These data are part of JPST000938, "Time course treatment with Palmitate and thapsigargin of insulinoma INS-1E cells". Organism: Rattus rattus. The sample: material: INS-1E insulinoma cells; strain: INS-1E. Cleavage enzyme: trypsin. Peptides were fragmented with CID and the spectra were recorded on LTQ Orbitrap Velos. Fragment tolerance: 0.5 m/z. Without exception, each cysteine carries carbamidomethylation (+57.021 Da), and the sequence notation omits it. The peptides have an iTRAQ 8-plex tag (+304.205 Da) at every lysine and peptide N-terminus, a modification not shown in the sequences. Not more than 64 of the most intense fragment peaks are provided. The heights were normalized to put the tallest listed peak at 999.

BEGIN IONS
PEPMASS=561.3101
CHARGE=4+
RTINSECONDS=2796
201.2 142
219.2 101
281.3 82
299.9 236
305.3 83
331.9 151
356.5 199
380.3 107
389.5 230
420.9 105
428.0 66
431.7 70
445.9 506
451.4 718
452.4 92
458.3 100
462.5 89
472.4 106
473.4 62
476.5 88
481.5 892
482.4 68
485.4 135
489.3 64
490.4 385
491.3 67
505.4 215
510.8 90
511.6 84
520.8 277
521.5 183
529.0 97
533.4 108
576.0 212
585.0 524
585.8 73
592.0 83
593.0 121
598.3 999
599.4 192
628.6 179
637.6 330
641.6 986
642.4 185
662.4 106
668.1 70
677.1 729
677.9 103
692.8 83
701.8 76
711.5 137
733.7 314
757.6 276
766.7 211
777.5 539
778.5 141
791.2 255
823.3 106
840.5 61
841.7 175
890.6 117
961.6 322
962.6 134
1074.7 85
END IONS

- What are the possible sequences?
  {"GQATDIAIQAEEIM[Oxidation]K": 0.99}

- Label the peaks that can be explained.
  598.3 is y2 | 641.6 is y8 2+ | 481.5 is b7 2+ | 677.1 is y9 2+ | 451.4 is y1 | 777.5 is b5 | 585.0 is y7 2+ | 445.9 is b6 2+ | 490.4 is b2 | 637.6 is b10 2+ | 961.6 is b7 | 733.7 is y10 2+ | 757.6 is b12-H2O 2+ | 791.2 is y11 2+ | 299.9 is y2 2+ | 576.0 is y7-H2O 2+ | 766.7 is b12 2+ | 356.5 is y3 2+ | 599.4 is y2 iso1 | 628.6 is b10-H2O 2+ | 841.7 is y12 2+ | 778.5 is b5 iso1 | 711.5 is y3 | 485.4 is y5 2+ | 962.6 is b7 iso1 | 593.0 is b9-H2O 2+ | 890.6 is b6 | 533.4 is a3 | 662.4 is b4 | 823.3 is b13 2+ | 472.4 is b2-H2O or b7-H2O 2+ | 420.9 is y4 2+ | 529.0 is b8-H2O 2+ | 452.4 is y1 iso1 | 462.5 is a2 | 1074.7 is b8 | 701.8 is b11 2+ | 668.1 is y9-H2O 2+ | 491.3 is b2 iso1 | 840.5 is y4

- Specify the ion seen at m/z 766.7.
  The ion observed at m/z 766.7 is b12 2+. It represents the first 12 residues (GQATDIAIQAEE), charge 2+.

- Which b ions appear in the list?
  b2, b4, b5, b6, b7, b8, b10, b11, b12 and b13.

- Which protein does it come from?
  ATP-dependent Clp protease proteolytic subunit (Clpp, A6KQT9, Rattus norvegicus), residues 243 to 257.

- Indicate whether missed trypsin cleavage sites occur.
  None were missed.